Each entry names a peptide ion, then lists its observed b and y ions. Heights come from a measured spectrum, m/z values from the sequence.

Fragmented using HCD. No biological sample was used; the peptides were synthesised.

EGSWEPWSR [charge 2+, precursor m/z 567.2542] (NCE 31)
(175.12 3) "y1";
(187.07 2) "b2";
(262.15 5) "y2";
(273.15 4) "y4^2";
(430.71 1) "y6^2";
(448.23 4) "y3";
(460.18 1) "b4";
(545.28 100) "y4";
(589.23 1) "b5";
(674.33 23) "y5";
(860.40 10) "y6";
(947.44 4) "y7";
(1004.46 2) "y8"

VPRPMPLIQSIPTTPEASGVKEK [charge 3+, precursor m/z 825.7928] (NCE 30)
(147.11 5) "y1";
(197.13 2) "b2";
(339.69 3) "b6^2";
(396.23 6) "b7^2";
(452.78 7) "b8^2";
(472.76 6) "y9^2";
(516.80 15) "b9^2";
(523.28 6) "y10^2";
(560.32 22) "b10^2";
(581.32 5) "b5";
(616.86 2) "b11^2";
(622.33 44) "y12^2";
(647.37 5) "y6";
(718.41 4) "y7";
(791.46 23) "b7";
(904.54 23) "b8";
(944.50 31) "y9";
(1032.60 6) "b9";
(1045.55 8) "y10";
(1119.63 14) "b10";
(1146.60 7) "y11";
(1232.72 29) "b11";
(1243.65 100) "y12";
(1443.77 3) "y14"

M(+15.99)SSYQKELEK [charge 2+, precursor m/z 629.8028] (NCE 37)
(147.11 86) "y1";
(235.07 100) "b2";
(276.16 44) "y2";
(322.11 16) "b3";
(387.72 4) "y6^2";
(389.24 44) "y3";
(435.69 3) "b7^2";
(469.25 12) "y7^2";
(485.17 5) "b4";
(512.77 18) "y8^2";
(518.28 57) "y4";
(556.29 18) "y9^2";
(613.23 10) "b5";
(646.38 66) "y5";
(774.44 37) "y6";
(870.37 20) "b7";
(937.50 38) "y7";
(983.45 6) "b8";
(1024.53 52) "y8";
(1111.56 26) "y9"

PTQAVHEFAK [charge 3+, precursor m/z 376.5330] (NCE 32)
(147.11 100) "y1";
(199.11 29) "b2";
(218.15 53) "y2";
(316.16 57) "y5^2";
(317.67 61) "b6^2";
(327.17 41) "b3";
(365.22 58) "y3";
(365.70 10) "y6^2";
(382.19 52) "b7^2";
(398.20 64) "b4";
(401.22 35) "y7^2";
(455.72 8) "b8^2";
(494.26 63) "y4";
(497.27 18) "b5";
(515.77 15) "y9^2";
(631.32 90) "y5";
(634.33 12) "b6";
(730.39 45) "y6";
(801.43 80) "y7";
(929.48 6) "y8"

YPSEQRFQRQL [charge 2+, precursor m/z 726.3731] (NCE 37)
(261.12 36) "b2";
(416.26 26) "y3";
(488.28 100) "y7^2";
(596.80 68) "b9^2";
(644.84 50) "y10^2";
(660.83 46) "b10^2";
(691.39 43) "y5"

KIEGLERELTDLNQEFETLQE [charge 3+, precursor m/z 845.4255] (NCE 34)
(148.06 45) "y1";
(242.19 7) "b2";
(276.12 99) "y2";
(371.23 10) "b3";
(389.20 14) "y3";
(478.26 2) "b8^2";
(490.25 4) "y4";
(534.81 10) "b9^2";
(541.33 5) "b5";
(585.33 9) "b10^2";
(619.29 4) "y5";
(642.84 48) "b11^2";
(670.38 5) "b6";
(699.39 37) "b12^2";
(756.41 43) "b13^2";
(820.44 62) "b14^2";
(826.48 4) "b7";
(884.96 100) "b15^2";
(955.52 5) "b8";
(958.49 30) "b16^2";
(1023.01 22) "b17^2";
(1068.60 10) "b9";
(1073.54 14) "b18^2";
(1130.08 4) "b19^2";
(1169.65 4) "b10";
(1284.68 11) "b11";
(1397.76 5) "b12";
(1511.81 3) "b13"

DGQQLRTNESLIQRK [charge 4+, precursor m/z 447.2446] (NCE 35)
(147.11 100) "y1";
(173.06 15) "b2";
(216.14 2) "y3^2";
(272.68 14) "y4^2";
(301.11 5) "b3";
(303.21 4) "y2";
(329.22 13) "y5^2";
(372.74 12) "y6^2";
(415.57 6) "y10^3";
(431.27 48) "y3";
(437.26 7) "y7^2";
(453.27 14) "y11^3";
(494.28 7) "y8^2";
(495.95 10) "y12^3";
(544.36 66) "y4";
(544.81 3) "y9^2";
(557.65 3) "y14^3";
(622.86 7) "y10^2";
(657.44 20) "y5";
(679.40 12) "y11^2";
(698.36 4) "b6";
(742.38 5) "b13^2";
(743.43 8) "y12^2";
(744.47 15) "y6"

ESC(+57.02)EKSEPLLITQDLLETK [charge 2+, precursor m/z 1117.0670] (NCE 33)
(147.11 10) "y1";
(217.08 10) "b2";
(248.16 51) "y2";
(377.11 24) "b3";
(377.20 24) "y3";
(490.29 29) "y4";
(506.16 18) "b4";
(603.37 28) "y5";
(634.25 15) "b5";
(694.34 6) "b12^2";
(718.40 18) "y6";
(721.28 25) "b6";
(846.46 16) "y7";
(850.32 52) "b7";
(872.43 5) "b15^2";
(947.50 60) "y8";
(1286.63 23) "b11";
(1383.81 100) "y12";
(1387.68 8) "b12";
(1512.85 18) "y13";
(1599.88 29) "y14";
(1630.76 6) "b14"